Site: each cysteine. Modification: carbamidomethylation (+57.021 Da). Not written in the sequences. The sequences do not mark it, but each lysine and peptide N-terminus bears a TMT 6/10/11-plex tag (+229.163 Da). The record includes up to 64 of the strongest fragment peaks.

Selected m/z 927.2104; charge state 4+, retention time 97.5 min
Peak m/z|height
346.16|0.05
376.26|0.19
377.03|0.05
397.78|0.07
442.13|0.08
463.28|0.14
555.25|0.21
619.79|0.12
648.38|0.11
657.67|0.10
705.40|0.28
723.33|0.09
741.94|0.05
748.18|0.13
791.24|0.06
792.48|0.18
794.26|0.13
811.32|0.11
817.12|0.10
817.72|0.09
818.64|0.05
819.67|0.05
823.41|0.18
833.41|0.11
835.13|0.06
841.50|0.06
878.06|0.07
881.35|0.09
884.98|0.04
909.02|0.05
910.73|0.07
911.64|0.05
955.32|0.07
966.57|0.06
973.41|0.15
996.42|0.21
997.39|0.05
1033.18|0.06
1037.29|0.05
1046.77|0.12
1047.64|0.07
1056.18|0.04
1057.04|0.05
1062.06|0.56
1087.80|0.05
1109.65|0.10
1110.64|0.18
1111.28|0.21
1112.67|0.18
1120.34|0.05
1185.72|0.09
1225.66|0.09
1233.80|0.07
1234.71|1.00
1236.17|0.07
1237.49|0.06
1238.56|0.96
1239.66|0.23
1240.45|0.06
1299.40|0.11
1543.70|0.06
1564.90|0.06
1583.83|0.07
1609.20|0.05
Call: PVEPAASDLEPFTPTDQSVT(ph)PEAIAQGGQSK
Confidence: 70%
Other candidates: PVEPAASDLEPFTPTDQS(ph)VTPEAIAQGGQSK, probability 20%; PVEPAASDLEPFTPT(ph)DQSVTPEAIAQGGQSK, probability 5%
The doubt is over which residue is modified.
Explained peaks (best match): 376.26 y1 | 463.28 y2 | 555.25 b3 | 619.79 b10^2+ | 648.38 y4 | 705.40 y5 | 723.33 b5 | 792.48 y14-H3PO4^2+ or b13^2+ | 833.41 y6 | 841.50 y14^2+ | 881.35 b7 | 996.42 b8 | 997.39 b8 isotope | 1062.06 y18^2+ | 1109.65 b9 | 1112.67 y19^2+ | 1185.72 y21-H3PO4^2+ | 1225.66 y21-H2O^2+ | 1234.71 y21^2+ | 1236.17 b21-H2O^2+ | 1238.56 b10 | 1239.66 b10 isotope | 1299.40 y22^2+

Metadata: The origin of the sample is Homo sapiens. Digestion was done with trypsin. Spectra from Orbitrap Fusion Lumos, fragmentation method CID. Fragment tolerance: 0.5 m/z.